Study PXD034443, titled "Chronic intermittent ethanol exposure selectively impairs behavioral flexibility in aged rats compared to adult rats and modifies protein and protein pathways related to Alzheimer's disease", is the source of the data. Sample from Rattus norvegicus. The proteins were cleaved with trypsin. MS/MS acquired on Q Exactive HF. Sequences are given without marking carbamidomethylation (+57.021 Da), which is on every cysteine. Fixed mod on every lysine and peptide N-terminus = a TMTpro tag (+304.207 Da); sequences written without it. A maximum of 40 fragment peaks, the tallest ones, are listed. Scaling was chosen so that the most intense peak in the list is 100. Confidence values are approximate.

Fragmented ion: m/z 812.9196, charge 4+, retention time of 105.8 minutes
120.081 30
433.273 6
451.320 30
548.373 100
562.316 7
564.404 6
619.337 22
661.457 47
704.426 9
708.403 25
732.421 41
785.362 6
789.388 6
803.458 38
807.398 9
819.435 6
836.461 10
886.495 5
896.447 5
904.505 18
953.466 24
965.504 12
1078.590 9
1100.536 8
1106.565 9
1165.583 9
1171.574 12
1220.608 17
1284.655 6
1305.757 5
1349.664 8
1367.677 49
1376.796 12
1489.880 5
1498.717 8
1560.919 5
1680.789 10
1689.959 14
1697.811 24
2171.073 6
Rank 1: QEGIATSDNFMQAFLNVLEQCPK (high)
Share of listed intensity explained: 74%
Backbone bonds with an ion: 17 of 22
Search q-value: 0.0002
Order taken from the database: S7-D8, Q12-A13, F14-V17
Annotation: imm F (120.081) | b1 (433.273) | y1 (451.320) | y2 (548.373) | b2 (562.316) | b3 (619.337) | a4 (704.426) | y3 (708.403) | b4 (732.421) | b5 (803.458) | y4-17 (819.435) | y4 (836.461) | b6-18 (886.495) | b6 (904.505) | y5 (965.504) | y6 (1078.590) | b8 (1106.565) | b9 (1220.608) | b10-18 (1349.664) | b10 (1367.677) | b11 (1498.717) | b13-17 (1680.789) | b13 (1697.811) | b17 (2171.073)